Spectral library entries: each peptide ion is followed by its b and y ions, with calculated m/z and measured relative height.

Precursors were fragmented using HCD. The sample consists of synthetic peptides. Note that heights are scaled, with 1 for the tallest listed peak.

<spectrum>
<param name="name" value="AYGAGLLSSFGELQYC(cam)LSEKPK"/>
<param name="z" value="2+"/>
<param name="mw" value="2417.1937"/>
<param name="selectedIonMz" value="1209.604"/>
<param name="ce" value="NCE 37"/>
<mz>147.113 235.108 244.166 292.129 363.166 372.261 420.188 501.303 533.272 588.335 646.356 701.419 861.450 1024.510 1152.572 1265.656 1266.636 1451.720 1598.788 1685.820 1772.852 1885.936</mz>
<h>0.23 0.42 0.89 1.00 0.14 0.34 0.28 0.14 0.47 0.43 0.14 0.25 0.38 0.39 0.19 0.25 0.18 0.28 0.13 0.19 0.24 0.07</h>
<assignment>"y1" "b2" "y2" "b3" "b4" "y3" "b5" "y4" "b6" "y5" "b7" "y6" "y7" "b11" "y9" "y10" "b13" "y12" "y13" "y14" "y15" "y16"</assignment>
</spectrum>

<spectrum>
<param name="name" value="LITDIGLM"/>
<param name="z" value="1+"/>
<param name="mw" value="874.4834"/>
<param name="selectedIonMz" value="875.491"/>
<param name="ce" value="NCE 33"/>
<mz>150.058 227.175 263.142 320.164 328.223 433.248 443.250 556.334 613.356 726.440</mz>
<h>0.09 0.60 0.08 0.05 0.16 0.08 1.00 0.09 0.31 0.05</h>
<assignment>"y1" "b2" "y2" "y3" "b3" "y4" "b4" "b5" "b6" "b7"</assignment>
</spectrum>

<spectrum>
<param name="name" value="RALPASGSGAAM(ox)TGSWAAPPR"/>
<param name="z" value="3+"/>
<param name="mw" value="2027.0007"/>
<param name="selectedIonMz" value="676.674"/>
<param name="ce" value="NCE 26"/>
<mz>175.119 272.172 341.230 349.193 369.224 399.217 434.735 440.262 470.254 509.319 511.299 543.772 545.261 594.296 596.352 622.806 653.373 666.322 697.378 740.405 759.362 784.410 794.880 795.870 797.426 830.399 841.432 868.464 939.501 942.479 1086.536 1089.515 1160.552 1244.605 1288.610 1331.637</mz>
<h>0.11 0.05 0.19 0.02 1.00 0.03 0.14 0.28 0.13 0.05 0.33 0.08 0.06 0.08 0.04 0.06 0.04 0.07 0.14 0.02 0.09 0.10 0.16 0.07 0.13 0.09 0.17 0.21 0.25 0.21 0.11 0.11 0.05 0.03 0.03 0.06</h>
<assignment>"y1" "y2" "b3" "y6 2+" "y3" "b9 2+" "b10 2+" "y4" "b11 2+" "b5" "y5" "b12 2+" "y10 2+" "b13 2+" "b6" "b14 2+" "b7" "b15 2+" "y6" "b8" "b16 2+" "y7" "b17 2+" "y17 2+" "b9" "b18 2+" "y8" "b10" "b11" "y9" "b12" "y10" "y11" "b14" "y13" "b15"</assignment>
</spectrum>

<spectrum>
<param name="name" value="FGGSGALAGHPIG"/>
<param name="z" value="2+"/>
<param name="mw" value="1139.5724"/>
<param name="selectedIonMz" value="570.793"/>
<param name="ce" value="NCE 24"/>
<mz>189.123 205.097 262.119 286.176 349.151 396.722 406.172 423.235 428.209 440.238 468.749 476.735 477.209 480.257 497.259 533.277 551.294 590.293 661.330 664.378 718.352 735.415 792.436 855.411 879.468 936.490 993.511</mz>
<h>0.02 0.50 0.32 0.55 0.27 0.01 0.09 0.08 0.03 0.03 0.12 0.05 0.30 0.64 0.11 0.35 1.00 0.22 0.16 0.68 0.02 0.20 0.45 0.17 0.15 0.26 0.25</h>
<assignment>"y2" "b2" "b3" "y3" "b4" "y9 2+" "b5" "y4" "b10 2+" "y10 2+" "y11 2+" "b11 2+" "b6" "y5" "y12 2+" "b12 2+" "y6" "b7" "b8" "y7" "b9" "y8" "y9" "b10" "y10" "y11" "y12"</assignment>
</spectrum>

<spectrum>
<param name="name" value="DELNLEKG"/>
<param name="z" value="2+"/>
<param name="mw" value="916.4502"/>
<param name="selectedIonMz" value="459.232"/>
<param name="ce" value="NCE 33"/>
<mz>204.134 245.077 333.177 337.198 358.161 446.261 472.204 560.304 585.288 673.388</mz>
<h>0.60 1.00 0.27 0.02 0.07 0.24 0.04 0.37 0.02 0.37</h>
<assignment>"y2" "b2" "y3" "y6 2+" "b3" "y4" "b4" "y5" "b5" "y6"</assignment>
</spectrum>

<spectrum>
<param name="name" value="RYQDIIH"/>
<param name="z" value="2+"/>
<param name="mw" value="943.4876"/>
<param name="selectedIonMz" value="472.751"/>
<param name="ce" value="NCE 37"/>
<mz>156.077 269.161 320.172 448.230 563.257 676.341 789.425</mz>
<h>0.84 0.04 0.03 0.05 1.00 0.29 0.09</h>
<assignment>"y1" "y2" "b2" "b3" "b4" "b5" "b6"</assignment>
</spectrum>

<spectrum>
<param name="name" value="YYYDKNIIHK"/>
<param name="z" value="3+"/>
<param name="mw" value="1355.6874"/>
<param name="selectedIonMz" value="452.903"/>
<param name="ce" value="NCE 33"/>
<mz>147.113 284.172 327.134 376.742 397.256 434.256 510.340 515.788 597.319 624.383 752.478 847.362 867.505 1030.568</mz>
<h>0.53 1.00 0.24 0.24 0.37 0.27 0.21 0.57 0.21 0.55 0.25 0.05 0.55 0.08</h>
<assignment>"y1" "y2" "b2" "y6 2+" "y3" "y7 2+" "y4" "y8 2+" "y9 2+" "y5" "y6" "b6" "y7" "y8"</assignment>
</spectrum>

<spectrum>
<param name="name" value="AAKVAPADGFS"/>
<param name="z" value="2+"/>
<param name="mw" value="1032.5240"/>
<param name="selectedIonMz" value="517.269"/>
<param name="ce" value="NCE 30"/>
<mz>106.050 143.081 253.118 269.671 271.176 305.190 310.140 362.703 370.245 391.214 425.167 441.282 464.748 496.204 538.335 593.257 609.372 664.294 724.399 781.420 891.457 928.489</mz>
<h>0.23 0.09 0.26 0.07 0.09 0.04 0.02 0.14 0.27 0.14 0.03 0.72 0.02 0.02 0.04 0.53 0.14 0.06 0.14 1.00 0.05 0.06</h>
<assignment>"y1" "b2" "y2" "b6 2+" "b3" "b7 2+" "y3" "b8 2+" "b4" "b9 2+" "y4" "b5" "b10 2+" "y5" "b6" "y6" "b7" "y7" "b8" "b9" "y9" "b10"</assignment>
</spectrum>

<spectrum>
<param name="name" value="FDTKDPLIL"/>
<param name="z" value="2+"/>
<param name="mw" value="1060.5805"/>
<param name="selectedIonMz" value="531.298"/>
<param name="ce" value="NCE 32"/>
<mz>132.102 245.186 263.103 352.666 364.150 409.208 455.323 492.245 607.272 698.445 704.325 817.409 914.519 930.493</mz>
<h>0.32 0.27 0.12 0.09 0.03 0.02 0.04 0.05 0.38 0.02 0.19 1.00 0.03 0.16</h>
<assignment>"y1" "y2" "b2" "b6 2+" "b3" "b7 2+" "y4" "b4" "b5" "y6" "b6" "b7" "y8" "b8"</assignment>
</spectrum>